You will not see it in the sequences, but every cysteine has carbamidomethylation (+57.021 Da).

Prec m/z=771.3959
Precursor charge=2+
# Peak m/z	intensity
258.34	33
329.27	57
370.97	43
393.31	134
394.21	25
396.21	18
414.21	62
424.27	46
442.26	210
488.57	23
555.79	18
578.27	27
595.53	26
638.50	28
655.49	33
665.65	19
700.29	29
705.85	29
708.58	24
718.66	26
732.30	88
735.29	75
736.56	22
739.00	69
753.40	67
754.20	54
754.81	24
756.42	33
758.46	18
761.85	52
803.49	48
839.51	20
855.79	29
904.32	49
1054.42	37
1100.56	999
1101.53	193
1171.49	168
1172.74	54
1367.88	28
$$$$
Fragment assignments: y6 = 732.30, y7 +A = 803.49, y8 +T = 904.32, y10 +PV = 1100.56, y11 +A = 1171.49, y13(2+) +DI = 700.29, b4 = 370.97, b5 +A = 442.26, b7 +PV = 638.50, b11 = 1054.42, y7-H2O(2+) = 393.31, b5-H2O = 424.27, a5 = 414.21, y10 iso1 = 1101.53
Match: AADIAPVTAEDEIAR
Conf.: near certain
Molecular formula: C65H108N18O25
Monoisotopic mass: 1540.7733 Da
Error: +2.6 ppm
Intensity explained: 70%
Bond coverage: 7 of 14
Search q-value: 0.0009
Source protein: SAP domain-containing protein (M408DRAFT_328236, A0A0C3AEF5)
Species: Serendipita vermifera
Measured neutral mass: 1540.777 Da
Order not fixed by the main ion series: D3-I4, P6-V7, E10-D11, E12-R15

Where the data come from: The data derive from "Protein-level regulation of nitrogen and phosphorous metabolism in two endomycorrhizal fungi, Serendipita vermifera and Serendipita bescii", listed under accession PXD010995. The sample originates from Serendipita vermifera MAFF 305830. The digest was prepared with trypsin. Expect fragment mass errors of up to 0.5 m/z.